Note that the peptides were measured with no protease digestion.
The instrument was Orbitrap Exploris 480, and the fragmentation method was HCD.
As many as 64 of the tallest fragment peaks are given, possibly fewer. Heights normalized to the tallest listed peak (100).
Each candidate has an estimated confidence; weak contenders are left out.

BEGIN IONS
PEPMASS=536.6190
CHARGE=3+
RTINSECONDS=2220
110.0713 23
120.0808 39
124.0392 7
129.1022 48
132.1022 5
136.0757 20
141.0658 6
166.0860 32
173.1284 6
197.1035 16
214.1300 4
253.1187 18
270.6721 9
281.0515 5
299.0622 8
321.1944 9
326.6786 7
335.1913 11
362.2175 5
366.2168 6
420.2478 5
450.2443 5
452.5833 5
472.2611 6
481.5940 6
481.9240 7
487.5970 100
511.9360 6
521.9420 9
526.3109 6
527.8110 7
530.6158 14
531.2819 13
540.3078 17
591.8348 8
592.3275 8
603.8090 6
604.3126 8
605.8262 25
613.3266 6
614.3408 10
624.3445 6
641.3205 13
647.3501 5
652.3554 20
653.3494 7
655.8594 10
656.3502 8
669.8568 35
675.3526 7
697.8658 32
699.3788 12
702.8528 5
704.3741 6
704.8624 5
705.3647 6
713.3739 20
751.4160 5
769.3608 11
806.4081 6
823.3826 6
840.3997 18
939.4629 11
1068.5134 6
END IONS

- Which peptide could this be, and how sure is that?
  GRIGREVATRMQSF (very high)

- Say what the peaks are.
  * 166.09 = y1 +F
* 253.12 = y2 +S
* 769.36 = y6
* 840.40 = y7 +A
* 939.46 = y8 +V
* 1068.51 = y9 +E
* 641.32 = y11²⁺ +GR
* 697.87 = y12²⁺ +I
* 214.13 = b2 +GR
* 270.67 = b5²⁺ +IGR
* 335.19 = b6²⁺ +E
* 420.25 = b8²⁺ +VA
* 614.34 = b11²⁺ +TRM
* 823.38 = y7-NH3
* 603.81 = y10-H2O²⁺
* 197.10 = b2-NH3
* 652.36 = b6-NH3
* 326.68 = b6-NH3²⁺
* 751.42 = b7-NH3
* 540.31 = b10-NH3²⁺
* 605.83 = b11-NH3²⁺
* 669.86 = b12-NH3²⁺
* 713.37 = b13-NH3²⁺
* 530.62 = precursor-H2O³⁺
* 120.08 = immonium F
* 604.31 = y10-H2O²⁺ M+1

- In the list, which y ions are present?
  y1, y2, y6, y7, y8, y9, y11 and y12.

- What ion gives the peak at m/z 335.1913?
  The identity of the m/z 335.1913 peak is b6²⁺: the first 6 residues (GRIGRE), charge 2+.